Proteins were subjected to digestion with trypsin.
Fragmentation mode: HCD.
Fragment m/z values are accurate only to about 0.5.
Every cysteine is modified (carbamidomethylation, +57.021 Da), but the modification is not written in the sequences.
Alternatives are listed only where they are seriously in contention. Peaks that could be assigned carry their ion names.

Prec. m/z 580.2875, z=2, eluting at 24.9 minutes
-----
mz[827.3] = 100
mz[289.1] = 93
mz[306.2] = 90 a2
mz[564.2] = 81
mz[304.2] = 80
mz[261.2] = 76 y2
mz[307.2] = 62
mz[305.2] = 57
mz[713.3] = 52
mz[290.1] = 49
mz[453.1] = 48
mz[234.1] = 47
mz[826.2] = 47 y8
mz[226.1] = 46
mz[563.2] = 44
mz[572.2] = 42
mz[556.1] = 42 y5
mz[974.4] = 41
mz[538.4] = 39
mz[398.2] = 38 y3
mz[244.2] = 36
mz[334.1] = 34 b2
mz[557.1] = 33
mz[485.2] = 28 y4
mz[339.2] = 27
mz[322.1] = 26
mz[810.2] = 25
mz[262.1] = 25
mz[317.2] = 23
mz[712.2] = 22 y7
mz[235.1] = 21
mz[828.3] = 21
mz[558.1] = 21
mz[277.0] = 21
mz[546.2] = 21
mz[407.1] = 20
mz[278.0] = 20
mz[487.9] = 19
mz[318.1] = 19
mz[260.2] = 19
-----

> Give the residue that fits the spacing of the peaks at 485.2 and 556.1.
The peaks are 70.9 apart, matching alanine (A) with residue mass 71.0.

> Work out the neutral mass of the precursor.
Taking the proton mass 1.00728 off the m/z and then multiplying by 2 gives 1158.560 Da.

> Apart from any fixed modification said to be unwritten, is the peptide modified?
Nope.

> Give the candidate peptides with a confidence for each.
WFNGVASHNK
Probability correct: 99%
Not ruled out: none

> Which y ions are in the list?
y2, y3, y4, y5, y7 and y8.

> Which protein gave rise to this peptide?
Phospholipase YtpA (ytpA, O34705), residues 217 to 226.